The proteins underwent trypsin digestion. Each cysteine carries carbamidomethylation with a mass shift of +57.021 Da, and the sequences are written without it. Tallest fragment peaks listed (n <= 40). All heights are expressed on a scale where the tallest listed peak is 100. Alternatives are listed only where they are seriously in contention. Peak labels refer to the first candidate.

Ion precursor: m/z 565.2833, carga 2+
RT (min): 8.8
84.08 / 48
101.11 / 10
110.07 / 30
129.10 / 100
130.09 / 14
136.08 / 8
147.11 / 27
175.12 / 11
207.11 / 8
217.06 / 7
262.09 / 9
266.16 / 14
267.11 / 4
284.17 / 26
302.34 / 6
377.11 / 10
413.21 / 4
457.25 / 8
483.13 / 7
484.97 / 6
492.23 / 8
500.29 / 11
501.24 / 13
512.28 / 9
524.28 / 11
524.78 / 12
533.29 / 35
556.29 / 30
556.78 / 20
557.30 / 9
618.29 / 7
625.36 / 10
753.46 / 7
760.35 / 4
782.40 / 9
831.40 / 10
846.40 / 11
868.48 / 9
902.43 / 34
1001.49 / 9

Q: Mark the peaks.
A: y1 147.11; y2 284.17; y3 413.21; y4 512.28; y5 625.36; y6 753.46; y7 868.48; b2 262.09; b3 377.11; b5 618.29; b7 846.40; b8^2+ 492.23; y1-H2O 129.10; y1-NH3 130.09; y2-H2O 266.16; b7-CH4SO 782.40; prec-CH4SO^2+ 533.29; prec-H2O^2+ 556.29; prec-NH3^2+ 556.78; imm K-NH3 84.08; imm K 101.11; imm H 110.07

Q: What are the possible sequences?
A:
  M[Oxidation]NDKLVEHK (prob. 90%)

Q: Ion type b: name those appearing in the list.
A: b2, b3, b5, b7 and b8.

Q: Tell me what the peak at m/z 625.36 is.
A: Ion y5 is the peak at m/z 625.36: the last 5 residues (LVEHK), charge 1+.